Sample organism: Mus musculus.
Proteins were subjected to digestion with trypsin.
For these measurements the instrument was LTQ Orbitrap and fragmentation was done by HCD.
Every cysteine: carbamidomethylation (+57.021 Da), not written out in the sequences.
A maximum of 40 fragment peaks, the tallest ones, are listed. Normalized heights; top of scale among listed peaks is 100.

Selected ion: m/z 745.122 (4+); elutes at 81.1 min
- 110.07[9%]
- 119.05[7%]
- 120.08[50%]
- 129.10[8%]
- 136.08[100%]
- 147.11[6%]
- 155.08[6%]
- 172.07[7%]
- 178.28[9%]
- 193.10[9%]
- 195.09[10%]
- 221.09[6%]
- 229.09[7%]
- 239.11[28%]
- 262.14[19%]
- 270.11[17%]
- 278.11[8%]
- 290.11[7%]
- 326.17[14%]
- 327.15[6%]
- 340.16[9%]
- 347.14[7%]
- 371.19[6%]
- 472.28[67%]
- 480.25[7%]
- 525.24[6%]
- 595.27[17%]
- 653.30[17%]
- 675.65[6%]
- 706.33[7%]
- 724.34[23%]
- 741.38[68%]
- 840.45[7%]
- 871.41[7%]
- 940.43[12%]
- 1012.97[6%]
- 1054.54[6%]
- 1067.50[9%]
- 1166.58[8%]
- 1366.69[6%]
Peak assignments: 147.11 [y1 +K], 262.14 [y2 +D], 472.28 [y4 +PL], 741.38 [y7 +PGD], 371.19 [y7++], 840.45 [y8 +V], 239.11 [b2 +TH], 340.16 [b3 +T], 525.24 [b5 +QG], 653.30 [b6 +Q], 327.15 [b6++], 724.34 [b7 +A], 871.41 [b8 +F], 1012.97 [b17++], 675.65 [b17+++], 129.10 [y1-H2O], 706.33 [b7-H2O], 940.43 [b9-H2O], 155.08 [internal PG], 270.11 [internal PGD], 326.17 [internal DPL], 347.14 [internal W[+31.9898]Q], 480.25 [internal PGDPL], 595.27 [internal PGDPLD], 110.07 [H immonium], 120.08 [F immonium]
Candidates, best first:
1) THTQGQAFSLSVFHHW[+31.9898]QIVPGDPLDK [0.35]
2) other [0.65]
Precursor neutral mass: 2976.459 Da